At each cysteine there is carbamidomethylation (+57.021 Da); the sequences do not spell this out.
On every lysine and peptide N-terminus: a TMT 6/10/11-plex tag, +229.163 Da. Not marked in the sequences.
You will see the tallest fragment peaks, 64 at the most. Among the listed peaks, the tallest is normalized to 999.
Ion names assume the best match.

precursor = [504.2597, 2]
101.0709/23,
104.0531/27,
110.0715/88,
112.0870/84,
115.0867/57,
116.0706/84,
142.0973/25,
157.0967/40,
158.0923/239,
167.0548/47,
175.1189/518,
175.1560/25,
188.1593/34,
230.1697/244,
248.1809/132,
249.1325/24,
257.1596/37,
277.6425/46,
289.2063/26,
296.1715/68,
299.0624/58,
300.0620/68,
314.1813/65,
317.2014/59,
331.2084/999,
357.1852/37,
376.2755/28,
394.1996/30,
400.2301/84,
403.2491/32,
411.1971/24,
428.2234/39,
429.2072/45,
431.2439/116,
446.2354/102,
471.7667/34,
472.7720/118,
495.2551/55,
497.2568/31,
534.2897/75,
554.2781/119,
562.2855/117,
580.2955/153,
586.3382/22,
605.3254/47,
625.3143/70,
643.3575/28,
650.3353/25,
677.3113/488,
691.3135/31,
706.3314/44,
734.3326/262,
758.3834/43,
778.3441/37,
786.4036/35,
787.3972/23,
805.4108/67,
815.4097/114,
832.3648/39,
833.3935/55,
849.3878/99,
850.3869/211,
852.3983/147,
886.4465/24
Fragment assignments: 175.1189 = y1, 331.2084 = y3, 446.2354 = y4, 691.3135 = y6, 317.2014 = b1, 431.2439 = b2, 562.2855 = b3, 677.3113 = b4, 734.3326 = b5, 833.3935 = b6, 158.0923 = y1-17, 257.1596 = y2-17, 314.1813 = y3-17, 428.2234 = y4-18, 429.2072 = y4-17, 289.2063 = a1, 403.2491 = a2, 534.2897 = a3, 805.4108 = a6, 495.2551 = prec-18^2, 157.0967 = internal GV, 104.0531 = imm(M), 112.0870 = imm(R-17), 230.1697 = cleaved tag
Peptide call: SNMN[Deamidated]GVR (0.99)
Chemical formula: C37[13C]4H71N12[15N]O14S; Calculated mass: 1006.5069 Da; Mass error: -2.0 ppm; Bond coverage: 6 of 6; Source protein: Protein O-GlcNAcase (MGEA5, F1NU68); Protein positions: 330-336; Measured neutral mass: 1006.505 Da; Stretches of unproven order: none

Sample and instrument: Sample source (organism): Gallus gallus. Recorded for this sample: strain: specific-pathogen-free chicken; material: bursa of Fabricius; fraction: 5. Proteins were digested with trypsin. Fragmentation by HCD; spectra measured on Q Exactive Plus.